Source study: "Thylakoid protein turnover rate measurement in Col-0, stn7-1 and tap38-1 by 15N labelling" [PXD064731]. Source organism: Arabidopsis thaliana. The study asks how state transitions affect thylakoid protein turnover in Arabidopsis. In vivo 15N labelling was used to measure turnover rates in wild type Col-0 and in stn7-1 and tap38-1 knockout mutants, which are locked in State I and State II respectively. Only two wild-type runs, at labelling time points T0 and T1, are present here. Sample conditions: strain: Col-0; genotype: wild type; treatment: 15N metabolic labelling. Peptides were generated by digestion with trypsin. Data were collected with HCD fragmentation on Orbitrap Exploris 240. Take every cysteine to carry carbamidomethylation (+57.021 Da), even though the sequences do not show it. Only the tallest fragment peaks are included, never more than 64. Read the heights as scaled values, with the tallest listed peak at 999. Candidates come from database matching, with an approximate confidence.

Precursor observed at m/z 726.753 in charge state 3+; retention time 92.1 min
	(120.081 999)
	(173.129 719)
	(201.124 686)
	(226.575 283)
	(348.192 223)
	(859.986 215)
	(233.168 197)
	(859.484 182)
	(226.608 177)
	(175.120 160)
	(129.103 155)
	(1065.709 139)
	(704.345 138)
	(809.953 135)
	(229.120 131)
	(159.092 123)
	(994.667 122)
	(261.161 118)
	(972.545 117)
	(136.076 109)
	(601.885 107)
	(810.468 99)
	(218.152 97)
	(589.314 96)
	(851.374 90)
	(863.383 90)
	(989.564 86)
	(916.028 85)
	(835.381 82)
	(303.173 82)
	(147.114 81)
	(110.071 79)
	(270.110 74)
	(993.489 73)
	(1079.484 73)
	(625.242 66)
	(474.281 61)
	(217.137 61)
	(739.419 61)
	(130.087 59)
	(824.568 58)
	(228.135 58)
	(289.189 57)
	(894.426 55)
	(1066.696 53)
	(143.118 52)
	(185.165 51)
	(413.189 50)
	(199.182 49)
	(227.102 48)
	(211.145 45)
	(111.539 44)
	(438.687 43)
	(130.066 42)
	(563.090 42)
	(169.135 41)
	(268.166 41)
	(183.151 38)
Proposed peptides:
1) SLFLVN[Deamidated]DWHAGLVPILLAAK - fairly confident
Mods: deamidation on N6
Molecular formula: C105H164N24O26
Theoretical neutral mass: 2177.2249 Da
Matched intensity: 65%
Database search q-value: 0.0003
Precursor neutral mass: 2177.237 Da
Residues whose order the peaks leave open: S1-L2, N6-W8, G11-L12, V13-L17
Explained peaks: 147.114 -> y1, 218.152 -> y2, 289.189 -> y3, 824.568 -> y8, 994.667 -> y10, 1065.709 -> y11, 601.885 -> y12++, 809.953 -> y15++, 859.484 -> y16++, 916.028 -> y17++, 989.564 -> y18++, 201.124 -> b2, 348.192 -> b3, 129.103 -> y1-H2O, 130.087 -> y1-NH3, 972.545 -> b18-NH3++, 173.129 -> a2, 183.151 -> int PI-CO, 211.145 -> int PI, 233.168 -> int LF-CO, 261.161 -> int LF, 110.071 -> H immonium, 120.081 -> F immonium, 159.092 -> W immonium, 859.986 -> y16++ isotope